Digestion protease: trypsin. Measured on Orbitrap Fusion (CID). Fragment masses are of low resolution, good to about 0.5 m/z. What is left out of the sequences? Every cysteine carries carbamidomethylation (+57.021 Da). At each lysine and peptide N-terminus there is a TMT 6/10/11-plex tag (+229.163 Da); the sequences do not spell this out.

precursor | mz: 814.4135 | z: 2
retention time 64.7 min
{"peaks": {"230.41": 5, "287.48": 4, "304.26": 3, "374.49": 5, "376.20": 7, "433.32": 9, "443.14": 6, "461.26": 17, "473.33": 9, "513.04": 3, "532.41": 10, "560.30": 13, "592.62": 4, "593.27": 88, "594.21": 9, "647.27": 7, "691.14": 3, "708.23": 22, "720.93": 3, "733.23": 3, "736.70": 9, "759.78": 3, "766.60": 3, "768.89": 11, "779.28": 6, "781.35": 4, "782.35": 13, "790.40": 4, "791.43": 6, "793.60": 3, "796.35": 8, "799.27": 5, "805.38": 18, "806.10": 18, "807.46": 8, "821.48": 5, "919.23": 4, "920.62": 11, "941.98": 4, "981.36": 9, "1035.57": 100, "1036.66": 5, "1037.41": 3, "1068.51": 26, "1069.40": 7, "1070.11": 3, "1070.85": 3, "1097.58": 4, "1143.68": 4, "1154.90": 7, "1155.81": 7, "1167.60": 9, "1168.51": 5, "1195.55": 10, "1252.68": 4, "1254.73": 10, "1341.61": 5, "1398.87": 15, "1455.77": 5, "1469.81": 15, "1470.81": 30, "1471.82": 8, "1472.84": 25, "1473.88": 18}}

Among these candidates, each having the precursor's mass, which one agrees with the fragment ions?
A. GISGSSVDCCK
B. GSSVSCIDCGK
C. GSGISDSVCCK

GSSVSCIDCGK, choice B.

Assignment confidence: 0.99
Explained peaks: 1035.57 b8, 593.27 y3, 1068.51 y7, 708.23 y4, 805.38 precursor-H2O^2+, 461.26 b3, 560.30 b4, 920.62 b7, 532.41 a4, 1254.73 y9, 1195.55 b9, 981.36 y6, 1167.60 y8, 433.32 y2 or a3, 594.21 y3 M+1, 807.46 b6, 647.27 b5, 1069.40 y7 M+1, 376.20 y1, 443.14 b3-H2O, 821.48 y5, 1036.66 b8 M+1, 1341.61 y10, 1168.51 y8 M+1, 1252.68 b10